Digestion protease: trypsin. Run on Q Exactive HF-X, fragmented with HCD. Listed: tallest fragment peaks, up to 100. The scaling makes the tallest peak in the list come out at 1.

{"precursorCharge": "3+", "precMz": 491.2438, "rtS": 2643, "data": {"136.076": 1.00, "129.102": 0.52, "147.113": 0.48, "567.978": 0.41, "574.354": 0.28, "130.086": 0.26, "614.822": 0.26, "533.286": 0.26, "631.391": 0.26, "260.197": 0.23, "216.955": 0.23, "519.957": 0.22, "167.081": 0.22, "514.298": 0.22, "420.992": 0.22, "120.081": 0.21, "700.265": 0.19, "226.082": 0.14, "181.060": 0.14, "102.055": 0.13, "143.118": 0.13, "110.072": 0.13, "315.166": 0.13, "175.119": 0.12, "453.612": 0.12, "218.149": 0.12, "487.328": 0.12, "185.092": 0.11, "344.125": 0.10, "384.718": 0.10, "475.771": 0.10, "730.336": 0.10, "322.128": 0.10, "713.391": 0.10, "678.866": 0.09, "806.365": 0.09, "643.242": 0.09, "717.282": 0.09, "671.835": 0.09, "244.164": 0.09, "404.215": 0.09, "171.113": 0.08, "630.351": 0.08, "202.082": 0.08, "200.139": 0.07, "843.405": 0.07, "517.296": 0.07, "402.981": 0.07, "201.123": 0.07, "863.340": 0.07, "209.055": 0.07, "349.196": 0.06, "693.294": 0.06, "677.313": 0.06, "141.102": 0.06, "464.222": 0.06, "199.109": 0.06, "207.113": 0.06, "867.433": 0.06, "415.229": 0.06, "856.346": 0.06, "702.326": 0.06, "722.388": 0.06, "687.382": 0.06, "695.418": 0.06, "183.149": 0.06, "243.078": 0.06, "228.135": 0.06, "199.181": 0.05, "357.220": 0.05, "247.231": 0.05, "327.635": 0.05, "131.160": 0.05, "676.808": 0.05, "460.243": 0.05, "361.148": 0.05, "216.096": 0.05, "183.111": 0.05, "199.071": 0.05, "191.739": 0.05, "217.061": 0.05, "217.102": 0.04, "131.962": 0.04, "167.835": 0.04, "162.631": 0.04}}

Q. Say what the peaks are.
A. a1 (102.055) | y1-H2O (129.102) | y1-NH3 (130.086) | Y immonium (136.076) | y1 (147.113) | a2 (216.096) | b2-H2O (226.082) | y4^2 (244.164) | y2 (260.197) | SNL internal (315.166) | RGYS internal (464.222) | y8^2 (475.771) | y4 (487.328) | y9^2 (533.286) | y5 (574.354) | y10^2 (614.822) | y11^2 (671.835) | b6-H2O (717.282)

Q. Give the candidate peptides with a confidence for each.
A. {"ENYDRGYSNLLK": 0.99}

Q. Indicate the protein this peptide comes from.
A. Probable ATP-dependent RNA helicase DDX5 (Ddx5, Q61656), residues 512 to 523.